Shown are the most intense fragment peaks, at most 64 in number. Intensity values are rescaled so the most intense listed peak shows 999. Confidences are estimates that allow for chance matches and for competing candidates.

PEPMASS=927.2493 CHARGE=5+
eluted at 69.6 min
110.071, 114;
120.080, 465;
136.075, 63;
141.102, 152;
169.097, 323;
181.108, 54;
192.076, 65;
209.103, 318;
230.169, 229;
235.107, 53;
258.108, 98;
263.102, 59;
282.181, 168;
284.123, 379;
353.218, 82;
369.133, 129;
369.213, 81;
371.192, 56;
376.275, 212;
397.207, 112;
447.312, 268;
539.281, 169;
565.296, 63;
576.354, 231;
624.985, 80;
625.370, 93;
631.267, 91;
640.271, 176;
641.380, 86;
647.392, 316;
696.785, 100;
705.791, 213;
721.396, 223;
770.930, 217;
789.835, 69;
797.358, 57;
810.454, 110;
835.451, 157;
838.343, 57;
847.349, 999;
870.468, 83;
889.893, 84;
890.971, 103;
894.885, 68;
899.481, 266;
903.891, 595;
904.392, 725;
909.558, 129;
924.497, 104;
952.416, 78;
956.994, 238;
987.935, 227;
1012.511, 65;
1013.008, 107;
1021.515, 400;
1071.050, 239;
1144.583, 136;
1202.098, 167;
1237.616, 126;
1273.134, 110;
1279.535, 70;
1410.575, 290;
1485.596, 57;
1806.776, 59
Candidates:
1) AHC(cam)LSEVEHDTMPADLPAIAADFVEDQEVC(cam)K(tmt)NYAEAK(tmt) (very high)
Formula: C194[13C]8H313N49[15N]2O67S3
Bond coverage: 28 of 36
Protein's organism: Mus musculus
Residues whose order the peaks leave open: A1-H2, L4-V7, E8-T11, P13-A14
Explained peaks:
376.275	y_1 +K(tmt)
447.312	y_2 +A
576.354	y_3 +E
647.392	y_4 +A
810.454	y_5 +Y
924.497	y_6 +N
641.380	y_7^2 +K(tmt)
721.396	y_8^2 +C(cam)
770.930	y_9^2 +V
835.451	y_10^2 +E
899.481	y_11^2 +Q
956.994	y_12^2 +D
1021.515	y_13^2 +E
1071.050	y_14^2 +V
1144.583	y_15^2 +F
1202.098	y_16^2 +D
1237.616	y_17^2 +A
1273.134	y_18^2 +A
209.103	b_2 +AH
369.133	b_3 +C(cam)
797.358	b_7
1279.535	b_11
640.271	b_11^2
1410.575	b_12 +M
705.791	b_12^2
789.835	b_14^2 +PA
847.349	b_15^2 +D
1806.776	b_16 +L
903.891	b_16^2
952.416	b_17^2 +P
987.935	b_18^2 +A
890.971	y_11-NH3^2
1012.511	y_13-H2O^2
1013.008	y_13-NH3^2
631.267	b_11-H2O^2
696.785	b_12-H2O^2
838.343	b_15-H2O^2
894.885	b_16-H2O^2
181.108	a_2
141.102	int(PA-CO)
169.097	int(PA)
235.107	int(YA)
258.108	int(QE)
263.102	int(DF)
282.181	int(LPA)
284.123	int(PAD)
353.218	int(PAIA)
371.192	int(IAAD)
397.207	int(PADL)
539.281	int(PAIAAD)
565.296	int(PADLPA)
110.071	imm(H)
120.080	imm(F)
136.075	imm(Y)
230.169	whole tag
904.392	b_16^2 M+1

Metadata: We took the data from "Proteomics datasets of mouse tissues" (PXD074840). This sample is of Mus musculus origin. Experimental condition: strain: C57BL/6N; sex: male and female mixed in TMT set. Protein digestion was performed with trypsin. How were the spectra acquired? On Orbitrap Exploris 240, using HCD.